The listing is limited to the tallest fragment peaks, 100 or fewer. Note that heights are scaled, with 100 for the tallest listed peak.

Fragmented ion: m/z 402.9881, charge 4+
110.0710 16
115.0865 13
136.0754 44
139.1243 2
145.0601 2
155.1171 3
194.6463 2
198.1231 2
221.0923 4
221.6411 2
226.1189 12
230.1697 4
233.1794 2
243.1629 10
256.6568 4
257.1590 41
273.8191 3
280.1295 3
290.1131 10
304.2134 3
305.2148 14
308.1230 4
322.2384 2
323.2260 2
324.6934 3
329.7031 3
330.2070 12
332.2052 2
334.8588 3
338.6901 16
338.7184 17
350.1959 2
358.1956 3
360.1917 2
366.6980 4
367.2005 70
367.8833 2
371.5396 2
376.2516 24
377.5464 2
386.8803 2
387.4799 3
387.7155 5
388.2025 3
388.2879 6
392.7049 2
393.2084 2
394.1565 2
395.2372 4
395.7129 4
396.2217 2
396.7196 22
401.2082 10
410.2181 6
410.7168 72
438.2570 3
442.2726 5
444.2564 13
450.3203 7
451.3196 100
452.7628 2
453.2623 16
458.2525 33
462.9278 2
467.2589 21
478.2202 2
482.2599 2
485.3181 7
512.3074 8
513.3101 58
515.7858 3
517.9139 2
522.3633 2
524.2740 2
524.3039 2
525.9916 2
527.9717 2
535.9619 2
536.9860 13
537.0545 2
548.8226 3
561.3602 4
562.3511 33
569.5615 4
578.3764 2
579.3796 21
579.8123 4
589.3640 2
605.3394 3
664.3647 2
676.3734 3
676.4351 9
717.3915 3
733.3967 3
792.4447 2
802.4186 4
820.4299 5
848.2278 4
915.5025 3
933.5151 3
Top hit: [TMTpro]-AHYGSLPQK[TMTpro]
ID confidence: confident, 99%
Alternative assignments: none found
Modifications: a TMTpro tag on the N-terminus and a TMTpro tag on K9 | Formula: C61[13C]14H119N15[15N]4O19 | Mass error: -3.0 ppm | Intensity explained: 73% | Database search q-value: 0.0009 | Source protein: Myelin basic protein (MBP, P02686) | Order not fixed by the main ion series: none
Peak annotations:
| m/z | ion |
|---|---|
| 110.07 | Imm-H |
| 136.08 | Imm-Y |
| 145.06 | internal GS |
| 198.12 | internal PQ-CO |
| 221.09 | internal YG |
| 226.12 | internal PQ |
| 257.16 | b2^2 |
| 290.11 | internal YGS-H2O |
| 305.21 | tag ion |
| 308.12 | internal YGS |
| 330.21 | y3-NH3^2 |
| 338.69 | b3^2 |
| 338.72 | y3^2 |
| 358.20 | b4-H2O^2 |
| 367.20 | b4^2 |
| 376.25 | b1 |
| 410.72 | b5^2 |
| 451.32 | y1 |
| 458.25 | b6-H2O^2 |
| 467.26 | b6^2 |
| 485.32 | a2 |
| 513.31 | b2 |
| 515.79 | b7^2 |
| 536.99 | precursor^3 |
| 548.82 | y7^2 |
| 562.35 | y2-NH3 |
| 579.38 | y2 |
| 579.81 | b8^2 |
| 676.37 | b3 |
| 676.44 | y3 |
| 733.40 | b4 |
| 802.42 | b5-H2O |
| 820.43 | b5 |
| 915.50 | b6-H2O |
| 933.52 | b6 |

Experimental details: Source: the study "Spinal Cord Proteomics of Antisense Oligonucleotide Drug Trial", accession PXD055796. The biological source of the sample is Homo sapiens. Peptides were produced with trypsin as the protease. Mass spectrometer Orbitrap Astral, fragmentation HCD.